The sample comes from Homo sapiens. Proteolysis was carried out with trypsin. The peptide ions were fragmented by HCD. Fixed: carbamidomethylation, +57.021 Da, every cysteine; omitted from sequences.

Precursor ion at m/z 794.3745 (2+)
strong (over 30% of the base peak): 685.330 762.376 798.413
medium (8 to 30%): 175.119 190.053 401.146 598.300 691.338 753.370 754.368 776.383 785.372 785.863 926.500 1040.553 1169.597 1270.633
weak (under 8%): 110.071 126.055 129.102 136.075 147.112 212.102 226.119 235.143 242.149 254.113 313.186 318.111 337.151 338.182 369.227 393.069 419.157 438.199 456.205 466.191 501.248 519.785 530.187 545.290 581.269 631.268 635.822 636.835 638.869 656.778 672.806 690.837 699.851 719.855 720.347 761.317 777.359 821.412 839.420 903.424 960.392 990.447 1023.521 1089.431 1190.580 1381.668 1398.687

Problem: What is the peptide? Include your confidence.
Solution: [Acetyl]-M[Oxidation]QTENKISPYYR
Confidence in the match: 0.99

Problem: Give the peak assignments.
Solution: 762.376: prec-CH4SO++ | 685.330: y(5) | 798.413: y(6) | 598.300: y(4) | 1040.553: y(8) | 1169.597: y(9) | 785.372: prec-H2O++ | 190.053: b(1) | 175.119: y(1) | 926.500: y(7) | 691.338: y(11)-NH3++ | 785.863: prec-NH3++ | 1270.633: y(10) | 401.146: b(3)-H2O | 699.851: y(11)++ | 903.424: b(7) | 839.420: b(7)-CH4SO | 581.269: y(4)-NH3 | 254.113: b(2)-CH4SO | 635.822: y(10)++ | 1398.687: y(11) | 690.837: y(11)-H2O++ | 318.111: b(2) | 530.187: b(4)-H2O | 419.157: b(3) | 990.447: b(8) | 136.075: Imm-Y | 1023.521: y(8)-NH3 | 1381.668: y(11)-NH3 | 338.182: y(2) | 501.248: y(3)

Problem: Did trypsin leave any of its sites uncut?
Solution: Yes: after K6 (1 in all).

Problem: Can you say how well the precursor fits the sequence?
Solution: theoretical_mz=794.3772; error=-3.4 ppm.

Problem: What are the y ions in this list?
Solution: y1, y2, y3, y4, y5, y6, y7, y8, y9, y10 and y11.

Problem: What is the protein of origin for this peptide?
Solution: SAGA-associated factor 29 (SGF29, Q96ES7), residues 45 to 56.